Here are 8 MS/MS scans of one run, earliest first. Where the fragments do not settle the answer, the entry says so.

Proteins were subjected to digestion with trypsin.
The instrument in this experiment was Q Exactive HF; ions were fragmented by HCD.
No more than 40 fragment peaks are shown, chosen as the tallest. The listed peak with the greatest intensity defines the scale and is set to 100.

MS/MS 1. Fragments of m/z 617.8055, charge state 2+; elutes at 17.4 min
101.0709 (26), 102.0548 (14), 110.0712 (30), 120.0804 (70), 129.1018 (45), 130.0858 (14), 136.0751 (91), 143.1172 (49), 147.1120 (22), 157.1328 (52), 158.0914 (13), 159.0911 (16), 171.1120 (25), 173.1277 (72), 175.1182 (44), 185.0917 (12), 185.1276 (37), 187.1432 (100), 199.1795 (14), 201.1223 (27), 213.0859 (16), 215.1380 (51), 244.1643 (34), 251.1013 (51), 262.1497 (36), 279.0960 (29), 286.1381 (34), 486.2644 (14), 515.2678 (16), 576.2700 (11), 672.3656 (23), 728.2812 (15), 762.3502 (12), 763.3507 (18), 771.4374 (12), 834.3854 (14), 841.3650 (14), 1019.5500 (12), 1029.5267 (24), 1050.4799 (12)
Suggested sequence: no confident match

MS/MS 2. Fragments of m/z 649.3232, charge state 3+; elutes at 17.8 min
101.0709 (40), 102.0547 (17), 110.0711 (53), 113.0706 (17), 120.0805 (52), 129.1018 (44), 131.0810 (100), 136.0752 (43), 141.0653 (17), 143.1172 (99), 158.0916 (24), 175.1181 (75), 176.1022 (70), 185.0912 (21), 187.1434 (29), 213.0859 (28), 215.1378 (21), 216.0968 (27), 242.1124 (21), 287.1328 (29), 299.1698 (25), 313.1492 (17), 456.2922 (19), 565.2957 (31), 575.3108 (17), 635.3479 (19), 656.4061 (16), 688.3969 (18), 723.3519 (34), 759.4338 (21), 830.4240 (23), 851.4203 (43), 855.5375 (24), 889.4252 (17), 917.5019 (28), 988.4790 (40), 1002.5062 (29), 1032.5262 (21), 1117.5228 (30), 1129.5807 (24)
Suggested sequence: [+57.0215]-TQTLSQLEHSEAFIER - doubtful, 35%
Ion assignments: 101.0709 imm Q, 102.0547 imm E, 110.0711 imm H, 120.0805 imm F, 131.0810 a1, 158.0916 y1-NH3, 175.1181 y1, 287.1328 b2, 635.3479 y5, 723.3519 y12 2+, 830.4240 y14 2+, 851.4203 y7, 988.4790 y8, 1117.5228 y9

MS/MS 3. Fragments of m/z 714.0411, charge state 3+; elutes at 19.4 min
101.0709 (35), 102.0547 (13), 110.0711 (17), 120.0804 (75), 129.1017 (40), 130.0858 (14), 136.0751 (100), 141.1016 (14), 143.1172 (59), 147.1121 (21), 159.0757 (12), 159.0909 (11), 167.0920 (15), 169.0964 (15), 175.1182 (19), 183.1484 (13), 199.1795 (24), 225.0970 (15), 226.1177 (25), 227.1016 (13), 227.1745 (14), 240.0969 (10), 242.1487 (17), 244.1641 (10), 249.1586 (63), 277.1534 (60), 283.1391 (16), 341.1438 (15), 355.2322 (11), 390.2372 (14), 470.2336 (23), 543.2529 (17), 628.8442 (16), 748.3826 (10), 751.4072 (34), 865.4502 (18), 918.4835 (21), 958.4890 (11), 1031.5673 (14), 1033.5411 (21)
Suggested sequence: YLILQQFSNPANPAIH[+57.0215]EK - doubtful, 35%
Ion assignments: 101.0709 imm Q, 102.0547 imm E, 110.0711 imm H, 120.0804 imm F, 129.1017 y1-H2O, 130.0858 y1-NH3, 136.0751 imm Y, 141.1016 int PA-CO, 147.1121 y1, 169.0964 int PA, 199.1795 int LI-CO, 227.1745 int LI, 242.1487 int LQ, 249.1586 a2, 277.1534 b2, 283.1391 int NPA, 355.2322 int ILQ, 390.2372 b3, 470.2336 y3, 751.4072 y6, 865.4502 y7, 918.4835 y8-H2O, 1033.5411 y9

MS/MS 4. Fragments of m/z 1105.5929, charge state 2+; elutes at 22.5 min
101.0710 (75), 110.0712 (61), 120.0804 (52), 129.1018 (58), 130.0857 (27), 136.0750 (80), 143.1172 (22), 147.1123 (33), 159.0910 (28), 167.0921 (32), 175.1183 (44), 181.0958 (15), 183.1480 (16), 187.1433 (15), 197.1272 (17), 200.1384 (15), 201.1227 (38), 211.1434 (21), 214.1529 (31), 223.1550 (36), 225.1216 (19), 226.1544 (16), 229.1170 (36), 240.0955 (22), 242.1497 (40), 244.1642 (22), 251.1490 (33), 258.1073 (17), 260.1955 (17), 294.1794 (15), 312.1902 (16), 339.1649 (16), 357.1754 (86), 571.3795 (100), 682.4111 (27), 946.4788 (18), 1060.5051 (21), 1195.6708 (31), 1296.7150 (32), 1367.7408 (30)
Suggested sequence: VEQLEGSLASGYYIQPTLLK at M+1 - fairly confident, 90%
PTMs: none
Residues the ladder does not order: V1-E2, L4-S10, G11-Q15, P16-L18
Ion assignments: 101.0710 imm Q, 129.1018 y1-H2O, 130.0857 y1-NH3, 136.0750 imm Y, 147.1123 y1, 201.1227 a2, 229.1170 b2, 260.1955 y2, 294.1794 int PTL-H2O, 312.1902 int PTL, 339.1649 b3-H2O, 357.1754 b3, 571.3795 y5, 682.4111 y6-NH3, 1195.6708 y10

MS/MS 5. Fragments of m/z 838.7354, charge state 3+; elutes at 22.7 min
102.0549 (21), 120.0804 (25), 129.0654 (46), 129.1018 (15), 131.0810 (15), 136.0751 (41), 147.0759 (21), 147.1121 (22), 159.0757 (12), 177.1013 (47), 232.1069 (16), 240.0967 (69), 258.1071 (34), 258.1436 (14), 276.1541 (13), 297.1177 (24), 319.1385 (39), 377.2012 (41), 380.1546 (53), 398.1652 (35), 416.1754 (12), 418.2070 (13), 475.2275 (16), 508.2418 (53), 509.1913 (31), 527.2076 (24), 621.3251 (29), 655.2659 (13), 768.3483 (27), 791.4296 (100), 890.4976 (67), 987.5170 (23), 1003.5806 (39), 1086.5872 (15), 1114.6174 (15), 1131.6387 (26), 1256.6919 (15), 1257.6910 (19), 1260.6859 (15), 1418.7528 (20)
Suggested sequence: unidentified

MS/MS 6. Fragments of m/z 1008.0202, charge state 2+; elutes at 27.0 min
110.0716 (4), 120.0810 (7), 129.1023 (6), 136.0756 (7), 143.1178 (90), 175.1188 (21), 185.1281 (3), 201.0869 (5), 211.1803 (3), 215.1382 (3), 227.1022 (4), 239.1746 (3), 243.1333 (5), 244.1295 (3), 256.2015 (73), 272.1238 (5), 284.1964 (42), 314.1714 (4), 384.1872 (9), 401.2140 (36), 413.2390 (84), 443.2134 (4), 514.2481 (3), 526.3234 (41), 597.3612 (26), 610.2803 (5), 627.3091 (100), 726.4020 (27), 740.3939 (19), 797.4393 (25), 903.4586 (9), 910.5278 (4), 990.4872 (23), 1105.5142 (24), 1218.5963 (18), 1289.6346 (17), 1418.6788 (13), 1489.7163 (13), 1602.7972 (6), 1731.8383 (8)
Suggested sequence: [+57.0215]-IIELAEALDSYIPEPER - leaning, 75%
Ion assignments: 136.0756 imm Y, 143.1178 a1, 175.1188 y1, 185.1281 int LA, 201.0869 int AE, 215.1382 int IE-CO, 227.1022 int PE, 243.1333 int IE, 256.2015 a2, 272.1238 int AEA, 284.1964 b2, 314.1714 int ELA, 384.1872 y3-NH3, 401.2140 y3, 413.2390 b3, 443.2134 int ELAE, 526.3234 b4, 597.3612 b5, 610.2803 y5-NH3, 627.3091 y5, 726.4020 b6, 740.3939 y6, 797.4393 b7, 903.4586 y7, 910.5278 b8, 990.4872 y8, 1105.5142 y9, 1218.5963 y10, 1289.6346 y11, 1418.6788 y12, 1489.7163 y13, 1602.7972 y14, 1731.8383 y15

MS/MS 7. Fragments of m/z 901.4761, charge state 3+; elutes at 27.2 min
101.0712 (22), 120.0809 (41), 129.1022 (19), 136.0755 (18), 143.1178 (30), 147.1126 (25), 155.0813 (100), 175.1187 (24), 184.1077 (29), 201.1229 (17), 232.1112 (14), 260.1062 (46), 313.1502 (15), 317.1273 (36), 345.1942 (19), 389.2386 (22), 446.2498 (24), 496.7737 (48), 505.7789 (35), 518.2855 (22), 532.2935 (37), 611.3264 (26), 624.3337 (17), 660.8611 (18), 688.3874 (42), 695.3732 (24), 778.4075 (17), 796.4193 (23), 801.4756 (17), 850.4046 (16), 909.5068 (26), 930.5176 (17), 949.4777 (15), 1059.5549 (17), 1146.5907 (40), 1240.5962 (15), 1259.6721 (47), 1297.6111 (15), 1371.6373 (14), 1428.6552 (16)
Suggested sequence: no confident match

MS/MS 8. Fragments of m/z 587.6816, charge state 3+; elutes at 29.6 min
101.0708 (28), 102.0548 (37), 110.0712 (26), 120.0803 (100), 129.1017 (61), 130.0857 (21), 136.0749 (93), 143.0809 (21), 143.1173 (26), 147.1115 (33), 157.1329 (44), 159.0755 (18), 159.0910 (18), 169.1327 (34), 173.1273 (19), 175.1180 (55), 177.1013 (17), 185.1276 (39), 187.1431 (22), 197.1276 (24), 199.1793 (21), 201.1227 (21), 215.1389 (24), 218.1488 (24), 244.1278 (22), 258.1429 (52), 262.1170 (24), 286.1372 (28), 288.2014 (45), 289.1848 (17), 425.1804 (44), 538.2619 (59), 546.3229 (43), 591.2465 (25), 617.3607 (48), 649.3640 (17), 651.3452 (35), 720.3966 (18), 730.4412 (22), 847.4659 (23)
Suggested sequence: [+57.0215]-FGYILPVLALAGSLAAK - leaning, 75%
Ion assignments: 120.0803 imm F, 129.1017 y1-H2O, 130.0857 y1-NH3, 136.0749 imm Y, 143.0809 int AA, 147.1115 y1, 157.1329 int LA-CO, 169.1327 int PV-CO, 177.1013 a1, 185.1276 int LA, 197.1276 int PV, 201.1227 y2-NH3, 218.1488 y2, 258.1429 int GSL, 262.1170 b2, 289.1848 y3, 425.1804 b3, 538.2619 b4, 546.3229 y6, 617.3607 y7, 651.3452 b5, 730.4412 y8, 847.4659 b7